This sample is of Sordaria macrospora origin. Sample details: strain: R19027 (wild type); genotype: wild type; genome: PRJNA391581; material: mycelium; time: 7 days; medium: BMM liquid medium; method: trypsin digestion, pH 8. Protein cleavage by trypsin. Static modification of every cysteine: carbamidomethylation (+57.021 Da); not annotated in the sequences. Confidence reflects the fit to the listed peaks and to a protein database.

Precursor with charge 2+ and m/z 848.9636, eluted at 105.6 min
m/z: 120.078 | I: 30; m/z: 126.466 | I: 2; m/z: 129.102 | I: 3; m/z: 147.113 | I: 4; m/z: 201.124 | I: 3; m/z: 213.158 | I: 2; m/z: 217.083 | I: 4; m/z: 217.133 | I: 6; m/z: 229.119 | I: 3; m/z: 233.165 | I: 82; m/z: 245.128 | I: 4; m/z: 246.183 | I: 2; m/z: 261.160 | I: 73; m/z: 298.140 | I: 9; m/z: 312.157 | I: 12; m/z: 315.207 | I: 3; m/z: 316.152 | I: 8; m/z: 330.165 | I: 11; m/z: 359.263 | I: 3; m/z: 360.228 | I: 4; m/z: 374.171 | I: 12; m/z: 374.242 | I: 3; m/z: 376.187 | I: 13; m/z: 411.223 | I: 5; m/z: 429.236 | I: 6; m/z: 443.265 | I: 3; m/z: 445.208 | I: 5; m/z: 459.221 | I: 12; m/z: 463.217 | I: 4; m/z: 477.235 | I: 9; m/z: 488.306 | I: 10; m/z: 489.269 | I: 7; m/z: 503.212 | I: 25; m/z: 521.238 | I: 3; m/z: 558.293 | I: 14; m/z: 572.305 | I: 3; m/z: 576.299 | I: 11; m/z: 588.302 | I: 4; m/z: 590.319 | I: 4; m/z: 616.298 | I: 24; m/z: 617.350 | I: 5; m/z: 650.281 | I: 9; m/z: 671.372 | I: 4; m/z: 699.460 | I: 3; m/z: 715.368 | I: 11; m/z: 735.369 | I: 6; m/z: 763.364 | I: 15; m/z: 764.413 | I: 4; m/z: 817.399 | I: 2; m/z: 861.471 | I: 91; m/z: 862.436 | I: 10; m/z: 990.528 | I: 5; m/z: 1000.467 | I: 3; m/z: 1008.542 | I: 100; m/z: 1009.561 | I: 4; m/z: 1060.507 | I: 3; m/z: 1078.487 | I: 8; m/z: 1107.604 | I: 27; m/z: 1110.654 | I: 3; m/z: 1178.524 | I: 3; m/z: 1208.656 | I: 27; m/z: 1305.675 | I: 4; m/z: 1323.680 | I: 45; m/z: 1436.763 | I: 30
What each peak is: 147.113 is y1+; 246.183 is y2+; 359.263 is y3+; 488.306 is y4+; 617.350 is y5+; 764.413 is y6+; 861.471 is y7+; 1008.542 is y8+; 1107.604 is y9+; 1208.656 is y10+; 1323.680 is y11+; 1436.763 is y12+; 261.160 is b2+; 374.242 is b3+; 489.269 is b4+; 590.319 is b5+; 129.102 is y1-H2O+; 990.528 is y8-H2O+; 1305.675 is y11-H2O+; 572.305 is b5-H2O+; 671.372 is b6-H2O+; 233.165 is a2+; 201.124 is int TV; 213.158 is int IV; 217.083 is int DT; 217.133 is int FP-CO; 229.119 is int ID; 245.128 is int FP; 298.140 is int DTV-H2O; 312.157 is int IDT-H2O; 316.152 is int DTV; 330.165 is int IDT; 374.171 is int PFE; 376.187 is int FID; 429.236 is int IDTV; 463.217 is int DTVF; 477.235 is int FIDT; 503.212 is int PFEE; 521.238 is int FPFE; 616.298 is int PFEEI; 715.368 is int PFEEIV; 120.078 is imm. F
Best candidate: IFIDTVFPFEEIVK, confident
Mods: none
Molecular formula: C84H125N15O22
Calculated mass: 1695.9124 Da
Explained intensity: 85%